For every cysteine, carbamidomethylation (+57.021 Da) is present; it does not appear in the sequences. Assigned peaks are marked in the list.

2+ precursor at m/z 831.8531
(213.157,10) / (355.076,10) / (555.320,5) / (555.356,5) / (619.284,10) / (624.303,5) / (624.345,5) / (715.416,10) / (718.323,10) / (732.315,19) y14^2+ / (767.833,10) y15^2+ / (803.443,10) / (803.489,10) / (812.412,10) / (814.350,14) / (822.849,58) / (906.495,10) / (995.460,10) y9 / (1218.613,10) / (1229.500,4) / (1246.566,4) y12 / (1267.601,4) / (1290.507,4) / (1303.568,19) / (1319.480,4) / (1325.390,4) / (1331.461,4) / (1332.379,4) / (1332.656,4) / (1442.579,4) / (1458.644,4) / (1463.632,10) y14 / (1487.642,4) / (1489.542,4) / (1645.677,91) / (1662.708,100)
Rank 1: QACGGHGYSSYSGFGK
Reliability: fairly high
Modifications: only the fixed ones; Formula: C71H99N21O24S; Matched intensity: 10%; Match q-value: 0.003

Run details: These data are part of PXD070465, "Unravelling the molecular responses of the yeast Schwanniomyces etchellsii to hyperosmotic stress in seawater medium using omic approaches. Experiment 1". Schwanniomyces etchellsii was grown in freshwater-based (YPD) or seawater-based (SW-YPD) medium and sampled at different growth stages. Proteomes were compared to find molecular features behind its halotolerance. Peptides were produced with trypsin as the protease. Instrument of acquisition: TripleTOF 6600+.